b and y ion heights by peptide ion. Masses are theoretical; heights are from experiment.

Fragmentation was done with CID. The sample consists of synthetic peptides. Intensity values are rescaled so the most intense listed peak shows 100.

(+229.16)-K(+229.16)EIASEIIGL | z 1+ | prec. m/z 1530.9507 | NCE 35
* 587.428 -> 8 (b1);
* 716.471 -> 17 (b2);
* 829.555 -> 16 (b3);
* 900.592 -> 20 (b4);
* 987.624 -> 12 (b5);
* 1116.667 -> 68 (b6);
* 1229.751 -> 90 (b7);
* 1342.835 -> 100 (b8);
* 1399.856 -> 29 (b9)

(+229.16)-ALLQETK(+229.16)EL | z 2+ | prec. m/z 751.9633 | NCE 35
* 301.207 -> 23 (b1);
* 414.291 -> 36 (b2);
* 527.375 -> 29 (b3);
* 545.321 -> 1 (y7(2+));
* 618.402 -> 12 (y3);
* 621.895 -> 44 (b7(2+));
* 655.434 -> 24 (b4);
* 686.416 -> 100 (b8(2+));
* 719.450 -> 37 (y4);
* 784.477 -> 25 (b5);
* 848.493 -> 24 (y5);
* 885.524 -> 7 (b6);
* 976.551 -> 35 (y6);
* 1089.635 -> 36 (y7);
* 1202.719 -> 22 (y8)

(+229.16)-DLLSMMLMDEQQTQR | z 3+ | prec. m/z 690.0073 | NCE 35
* 303.178 -> 23 (y2);
* 330.675 -> 6 (y5(2+));
* 345.197 -> 6 (b1);
* 404.225 -> 54 (y3);
* 452.710 -> 9 (y7(2+));
* 458.281 -> 11 (b2);
* 518.230 -> 37 (y8(2+));
* 532.284 -> 54 (y4);
* 571.365 -> 43 (b3);
* 574.772 -> 26 (y9(2+));
* 640.292 -> 43 (y10(2+));
* 658.397 -> 74 (b4);
* 660.342 -> 94 (y5);
* 705.812 -> 29 (y11(2+));
* 749.328 -> 6 (y12(2+));
* 789.385 -> 89 (y6);
* 805.870 -> 34 (y13(2+));
* 862.412 -> 57 (y14(2+));
* 904.412 -> 71 (y7);
* 920.478 -> 100 (b6);
* 1033.562 -> 63 (b7);
* 1035.452 -> 43 (y8);
* 1148.536 -> 6 (y9);
* 1164.603 -> 26 (b8);
* 1279.577 -> 9 (y10);
* 1408.672 -> 6 (b10);
* 1410.617 -> 6 (y11)

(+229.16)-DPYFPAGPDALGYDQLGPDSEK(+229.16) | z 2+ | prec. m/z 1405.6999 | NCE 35
* 505.318 -> 12 (y2);
* 592.350 -> 47 (y3);
* 605.313 -> 20 (b3);
* 707.377 -> 4 (y4);
* 719.357 -> 3 (y11(2+));
* 752.382 -> 100 (b4);
* 775.899 -> 2 (y12(2+));
* 804.430 -> 27 (y5);
* 849.434 -> 3 (b5);
* 861.452 -> 44 (y6);
* 868.931 -> 4 (y14(2+));
* 917.457 -> 3 (y15(2+));
* 920.472 -> 44 (b6);
* 945.968 -> 4 (y16(2+));
* 974.536 -> 19 (y7);
* 977.493 -> 27 (b7);
* 1030.013 -> 38 (y18(2+));
* 1074.546 -> 6 (b8);
* 1102.594 -> 47 (y8);
* 1103.547 -> 31 (y19(2+));
* 1189.573 -> 68 (b9);
* 1217.621 -> 7 (y9);
* 1233.605 -> 30 (y21(2+));
* 1260.610 -> 19 (b10);
* 1373.694 -> 48 (b11);
* 1380.684 -> 11 (y10);
* 1430.715 -> 11 (b12);
* 1437.706 -> 29 (y11);
* 1550.790 -> 7 (y12);
* 1593.779 -> 10 (b13);
* 1621.827 -> 85 (y13);
* 1708.806 -> 64 (b14);
* 1833.907 -> 17 (y15);
* 1836.864 -> 4 (b15);
* 1890.928 -> 30 (y16);
* 1949.948 -> 30 (b16);
* 1961.965 -> 8 (y17)

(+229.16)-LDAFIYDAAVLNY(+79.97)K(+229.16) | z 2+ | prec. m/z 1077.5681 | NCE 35
* 343.254 -> 6 (b1);
* 376.276 -> 32 (y1);
* 458.281 -> 85 (b2);
* 529.318 -> 38 (b3);
* 619.305 -> 18 (y2);
* 676.387 -> 57 (b4);
* 683.336 -> 2 (y9(2+));
* 733.348 -> 61 (y3);
* 789.471 -> 99 (b5);
* 813.413 -> 7 (y11(2+));
* 846.432 -> 90 (y4);
* 848.931 -> 10 (y12(2+));
* 906.445 -> 4 (y13(2+));
* 945.501 -> 70 (y5);
* 952.534 -> 45 (b6);
* 1016.538 -> 65 (y6);
* 1067.561 -> 97 (b7);
* 1087.575 -> 100 (y7);
* 1138.598 -> 37 (b8);
* 1202.602 -> 43 (y8);
* 1209.635 -> 60 (b9);
* 1308.704 -> 84 (b10);
* 1365.665 -> 84 (y9);
* 1421.788 -> 31 (b11);
* 1478.749 -> 32 (y10);
* 1535.831 -> 15 (b12);
* 1625.818 -> 17 (y11);
* 1696.855 -> 54 (y12);
* 1778.860 -> 7 (b13);
* 1811.882 -> 20 (y13)

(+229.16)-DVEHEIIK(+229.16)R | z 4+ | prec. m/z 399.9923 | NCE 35
* 175.119 -> 4 (y1);
* 266.692 -> 3 (y2(2+));
* 323.234 -> 6 (y3(2+));
* 342.220 -> 59 (y6(3+));
* 345.197 -> 20 (b1);
* 355.687 -> 26 (b4(2+));
* 379.776 -> 45 (y4(2+));
* 385.235 -> 2 (y7(3+));
* 418.257 -> 24 (y8(3+));
* 420.208 -> 16 (b5(2+));
* 444.266 -> 100 (b2);
* 474.950 -> 12 (b8(3+));
* 476.750 -> 3 (b6(2+));
* 512.827 -> 26 (y6(2+));
* 573.308 -> 28 (b3);
* 577.348 -> 3 (y7(2+))